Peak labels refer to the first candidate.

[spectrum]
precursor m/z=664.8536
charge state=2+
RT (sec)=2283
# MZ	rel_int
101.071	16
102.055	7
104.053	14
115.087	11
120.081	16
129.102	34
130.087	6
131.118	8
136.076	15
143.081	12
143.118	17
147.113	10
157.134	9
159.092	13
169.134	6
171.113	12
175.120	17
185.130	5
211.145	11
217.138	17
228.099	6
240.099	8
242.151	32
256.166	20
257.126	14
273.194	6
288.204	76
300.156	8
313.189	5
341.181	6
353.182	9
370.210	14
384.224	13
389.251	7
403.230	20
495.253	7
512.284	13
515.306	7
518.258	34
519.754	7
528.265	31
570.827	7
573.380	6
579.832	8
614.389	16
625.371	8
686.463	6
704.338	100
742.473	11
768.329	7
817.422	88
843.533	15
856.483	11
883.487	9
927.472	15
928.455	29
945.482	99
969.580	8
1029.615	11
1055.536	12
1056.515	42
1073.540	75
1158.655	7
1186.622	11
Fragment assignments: 101.07 [imm Q] | 115.09 [a2] | 143.08 [b2] | 157.13 [internal AI-CO] | 159.09 [imm W] | 175.12 [y1] | 185.13 [internal AI] | 242.15 [internal IQ] | 256.17 [b3] | 257.13 [internal QQ] | 288.20 [y2] | 313.19 [internal AIQ] | 370.21 [internal IQQ] | 384.22 [b4] | 403.23 [y3] | 495.25 [b5-NH3] | 512.28 [b5] | 518.26 [y4] | 528.27 [y8-H2O++] | 625.37 [b6] | 704.34 [y5] | 817.42 [y6] | 927.47 [y7-H2O] | 928.46 [y7-NH3] | 945.48 [y7] | 1055.54 [y8-H2O] | 1056.52 [y8-NH3] | 1073.54 [y8] | 1186.62 [y9]
Rank 1: AAIQQLWDDIR, probability 99%
Monoisotopic mass: 1327.6884 Da | Precursor error: +3.2 ppm | Source protein: Methyl-coenzyme M reductase subunit alpha (mcrA, Q6LWZ5) | Location: 96-106 | Organism: Methanococcus maripaludis | Neutral mass: 1327.693 Da | Order taken from the database: none

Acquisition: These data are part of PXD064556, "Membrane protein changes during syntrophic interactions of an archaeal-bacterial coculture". Species in the dataset: Nitratidesulfovibrio vulgaris str. Hildenborough and Methanococcus maripaludis S2. The sample: treatment: monoculture; material: whole cells; medium: CCMA medium, anaerobic, 37 °C; time: stationary phase. The proteins were cleaved with trypsin. MS instrument: Orbitrap Exploris 480 | fragmentation: HCD.